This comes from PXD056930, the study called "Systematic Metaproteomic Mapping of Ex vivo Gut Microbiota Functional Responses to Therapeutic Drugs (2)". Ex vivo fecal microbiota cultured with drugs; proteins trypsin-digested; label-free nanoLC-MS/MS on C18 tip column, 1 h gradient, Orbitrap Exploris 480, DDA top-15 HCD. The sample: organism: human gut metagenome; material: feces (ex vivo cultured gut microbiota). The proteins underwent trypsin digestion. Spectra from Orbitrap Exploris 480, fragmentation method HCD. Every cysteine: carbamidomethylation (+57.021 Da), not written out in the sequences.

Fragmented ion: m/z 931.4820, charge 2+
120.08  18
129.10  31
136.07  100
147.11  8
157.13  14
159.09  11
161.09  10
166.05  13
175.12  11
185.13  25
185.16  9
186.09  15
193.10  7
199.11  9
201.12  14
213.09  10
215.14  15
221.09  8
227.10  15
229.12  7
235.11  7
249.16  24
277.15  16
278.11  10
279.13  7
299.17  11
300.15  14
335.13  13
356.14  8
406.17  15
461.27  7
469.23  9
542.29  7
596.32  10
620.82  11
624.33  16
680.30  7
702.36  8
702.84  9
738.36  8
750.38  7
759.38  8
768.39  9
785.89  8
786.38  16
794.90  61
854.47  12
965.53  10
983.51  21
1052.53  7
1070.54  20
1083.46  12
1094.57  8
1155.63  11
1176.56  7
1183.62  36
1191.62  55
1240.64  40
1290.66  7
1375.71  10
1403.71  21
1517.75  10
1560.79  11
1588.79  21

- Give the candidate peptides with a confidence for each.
  LADIGRVEESLGYNAIAA
How sure: almost certain

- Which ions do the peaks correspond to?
  161.09 [y2] | 185.13 [b2] | 300.15 [b3] | 854.47 [b8] | 983.51 [b9] | 1070.54 [b10] | 1183.62 [b11] | 1240.64 [b12] | 620.82 [b12++] | 1403.71 [b13] | 702.36 [b13++] | 1517.75 [b14] | 759.38 [b14++] | 1588.79 [b15] | 794.90 [b15++] | 1052.53 [b10-H2O] | 785.89 [b15-H2O++] | 786.38 [b15-NH3++] | 157.13 [a2] | 1155.63 [a11] | 1375.71 [a13] | 1560.79 [a15] | 186.09 [internal NA] | 193.10 [internal GY-CO] | 201.12 [internal SL] | 221.09 [internal GY] | 229.12 [internal DI] | 278.11 [internal YN] | 299.17 [internal NAI] | 335.13 [internal GYN] | 406.17 [internal GYNA] | 136.07 [immonium Y]

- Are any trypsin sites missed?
  1, C-terminal to R6.